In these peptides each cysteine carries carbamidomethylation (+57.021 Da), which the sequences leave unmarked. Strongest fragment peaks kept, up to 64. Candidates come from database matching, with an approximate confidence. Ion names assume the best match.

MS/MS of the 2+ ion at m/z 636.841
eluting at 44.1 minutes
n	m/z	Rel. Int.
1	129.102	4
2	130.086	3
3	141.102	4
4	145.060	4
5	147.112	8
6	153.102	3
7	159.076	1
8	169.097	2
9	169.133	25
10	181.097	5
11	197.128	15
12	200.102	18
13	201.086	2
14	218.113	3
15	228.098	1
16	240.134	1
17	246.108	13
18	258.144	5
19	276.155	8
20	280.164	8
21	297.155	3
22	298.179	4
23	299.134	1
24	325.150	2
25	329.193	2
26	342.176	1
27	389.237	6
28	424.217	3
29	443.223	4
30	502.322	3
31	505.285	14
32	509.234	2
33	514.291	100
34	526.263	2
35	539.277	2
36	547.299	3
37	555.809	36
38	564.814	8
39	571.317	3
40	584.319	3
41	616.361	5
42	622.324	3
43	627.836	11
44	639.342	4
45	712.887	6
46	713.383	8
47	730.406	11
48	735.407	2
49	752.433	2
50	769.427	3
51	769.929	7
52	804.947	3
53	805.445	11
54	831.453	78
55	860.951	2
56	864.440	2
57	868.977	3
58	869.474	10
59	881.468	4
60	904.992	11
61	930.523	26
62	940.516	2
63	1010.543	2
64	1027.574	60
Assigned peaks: 129.102: y1-18; 130.086: y1-17; 145.060: b2; 147.112: y1; 159.076: internal GT; 169.133: internal PV-28; 197.128: internal PV; 218.113: a3; 228.098: b3-18; 246.108: b3; 258.144: y2-18; 276.155: y2; 325.150: b4-18; 342.176: internal NNL; 389.237: y3; 424.217: b5-18; 443.223: internal TNNL; 502.322: y4; 505.285: y9-18^2; 514.291: y9^2; 526.263: internal PVTNN; 555.809: y10-18^2; 564.814: y10^2; 584.319: y11-18^2; 616.361: y5; 627.836: parent-18^2; 639.342: internal PVTNNL; 713.383: y6-17; 730.406: y6; 831.453: y7; 930.523: y8; 1010.543: y9-17; 1027.574: y9
What it could be: {"SGTPVTNNLLEK": "confident, 99%"}
Modifications: none
Formula: C54H93N15O20
Intensity explained: 78%
Protein match: Sperm acrosome-associated protein 9 (SPACA9, Q96E40)
Location: 88-99
Organism: Homo sapiens
Observed mass: 1271.667 Da

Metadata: The sample originates from Homo sapiens. Frag. method: HCD.